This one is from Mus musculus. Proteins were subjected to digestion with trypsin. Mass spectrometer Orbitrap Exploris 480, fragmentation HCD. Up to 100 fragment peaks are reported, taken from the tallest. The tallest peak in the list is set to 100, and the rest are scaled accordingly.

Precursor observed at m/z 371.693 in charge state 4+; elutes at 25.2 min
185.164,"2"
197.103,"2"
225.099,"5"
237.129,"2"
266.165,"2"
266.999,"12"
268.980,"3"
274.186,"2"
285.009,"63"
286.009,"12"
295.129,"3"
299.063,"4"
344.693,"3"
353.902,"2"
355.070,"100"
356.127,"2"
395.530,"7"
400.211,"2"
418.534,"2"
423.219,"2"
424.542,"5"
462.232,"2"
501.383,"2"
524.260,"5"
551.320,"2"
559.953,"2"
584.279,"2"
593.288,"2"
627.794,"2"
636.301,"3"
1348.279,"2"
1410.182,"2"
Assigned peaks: {"185.164": "a2", "295.129": "y2", "344.693": "y5(2+)", "395.530": "y9(3+)", "400.211": "y6-18(2+)", "423.219": "y3", "424.542": "y10(3+)", "462.232": "y11(3+)", "524.260": "y8(2+)", "551.320": "y4", "584.279": "y9-17(2+)", "627.794": "y10-17(2+)", "636.301": "y10(2+)"}
Hits: {"VLSHTEEHKKFE": "99%"}
Mods: none; Chemical formula: C66H102N18O21; Calculated monoisotopic mass: 1482.7467 Da; Protein match: Very-long-chain (3R)-3-hydroxyacyl-CoA dehydratase 2 (Hacd2, Q9D3B1); Position in protein: 243-254; Organism: Mus musculus; Residues the ladder does not order: T5-E7, F11-E12